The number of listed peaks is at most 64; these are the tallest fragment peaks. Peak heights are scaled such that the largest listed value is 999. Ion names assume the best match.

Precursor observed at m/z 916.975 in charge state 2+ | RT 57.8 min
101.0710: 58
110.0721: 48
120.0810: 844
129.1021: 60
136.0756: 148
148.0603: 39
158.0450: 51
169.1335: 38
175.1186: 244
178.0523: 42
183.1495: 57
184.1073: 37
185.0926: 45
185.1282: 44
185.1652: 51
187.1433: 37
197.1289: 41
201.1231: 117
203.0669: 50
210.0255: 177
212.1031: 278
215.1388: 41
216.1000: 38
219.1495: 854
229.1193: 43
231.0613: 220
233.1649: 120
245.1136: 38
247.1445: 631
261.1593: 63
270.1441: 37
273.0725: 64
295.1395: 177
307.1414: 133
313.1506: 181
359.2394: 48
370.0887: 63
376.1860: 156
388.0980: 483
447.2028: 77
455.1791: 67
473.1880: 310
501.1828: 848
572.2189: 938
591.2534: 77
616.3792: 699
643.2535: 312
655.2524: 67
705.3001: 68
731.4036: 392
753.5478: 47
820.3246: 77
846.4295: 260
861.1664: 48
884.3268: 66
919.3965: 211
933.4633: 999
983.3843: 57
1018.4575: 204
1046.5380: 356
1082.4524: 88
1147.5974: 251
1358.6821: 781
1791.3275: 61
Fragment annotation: 175.12 = y_1 | 359.24 = y_3 | 616.38 = y_6 | 731.40 = y_7 | 846.43 = y_8 | 933.46 = y_9 | 1046.54 = y_10 | 1147.60 = y_11 | 1358.68 = y_13 | 247.14 = b_2 | 219.15 = a_2 | 184.11 = internal PN-28 | 185.13 = internal AL | 187.14 = internal TL-28 | 197.13 = internal TL-18 | 201.12 = internal LS | 203.07 = internal SD | 212.10 = internal PN | 215.14 = internal TL | 229.12 = internal LD | 231.06 = internal DD | 233.16 = internal FL-28 | 261.16 = internal FL | 295.14 = internal PNT-18 | 313.15 = internal PNT | 376.19 = internal FLD | 120.08 = imm. F
Best hit: VFLDPNTLSDDGTVALR, probability 99%
Mods: none
Theoretical neutral mass: 1831.9316 Da
Explained intensity: 60%
Cleavages seen: 10 of 16
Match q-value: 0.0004
Protein: Prolyl endopeptidase (Prep, Q9QUR6)
Protein positions: 112-128
Organism: Mus musculus
Residues the ladder does not order: V1-F2, L3-D4, P5-N6, G12-V14, A15-L16

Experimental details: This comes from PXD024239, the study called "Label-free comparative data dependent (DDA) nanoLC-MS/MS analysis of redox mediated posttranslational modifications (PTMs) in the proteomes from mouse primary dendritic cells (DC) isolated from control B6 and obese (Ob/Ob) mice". Organism: Mus musculus. The study asks whether obesity and type 2 diabetes-like metabolic conditions increase glycation, glycoxidation and carbonylation of proteins in antigen presenting cells. Dendritic cells were isolated from leptin-deficient Ob/Ob mice and age-matched C57BL/6 controls in biological triplicates, and label-free bottom-up proteomics mapped redox-mediated post-translational modifications. The digesting enzyme was trypsin. The mass spectrometer used for acquisition was Q Exactive HF.